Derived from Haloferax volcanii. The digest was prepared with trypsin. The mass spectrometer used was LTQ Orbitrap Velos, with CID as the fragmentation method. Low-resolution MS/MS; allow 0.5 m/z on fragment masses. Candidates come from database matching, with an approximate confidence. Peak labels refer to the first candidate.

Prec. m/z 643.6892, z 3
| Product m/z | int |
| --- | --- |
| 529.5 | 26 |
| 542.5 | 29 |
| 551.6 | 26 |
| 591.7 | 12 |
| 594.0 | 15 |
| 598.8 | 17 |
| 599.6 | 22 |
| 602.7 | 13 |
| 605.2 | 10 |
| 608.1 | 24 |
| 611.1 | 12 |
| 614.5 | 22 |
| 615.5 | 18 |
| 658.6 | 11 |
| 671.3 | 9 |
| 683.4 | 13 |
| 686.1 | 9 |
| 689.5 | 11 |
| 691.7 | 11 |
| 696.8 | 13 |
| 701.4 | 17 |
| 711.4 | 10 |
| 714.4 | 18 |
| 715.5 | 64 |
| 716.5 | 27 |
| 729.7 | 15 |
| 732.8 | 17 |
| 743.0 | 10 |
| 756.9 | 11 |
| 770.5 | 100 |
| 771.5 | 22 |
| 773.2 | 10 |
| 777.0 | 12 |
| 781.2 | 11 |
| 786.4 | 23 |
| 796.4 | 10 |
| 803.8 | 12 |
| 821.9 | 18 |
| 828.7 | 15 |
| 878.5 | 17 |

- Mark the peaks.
  529.5 (y5), 658.6 (y6 +E), 715.5 (y7 +G), 714.4 (b6), 608.1 (b12²⁺), 729.7 (b15²⁺ +GEG), 551.6 (y11²⁺ or b11²⁺), 828.7 (y8 or b8), 716.5 (y7 iso1)

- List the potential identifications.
  1. M[Oxidation]RIALLGGTGDIGEGLALR - confident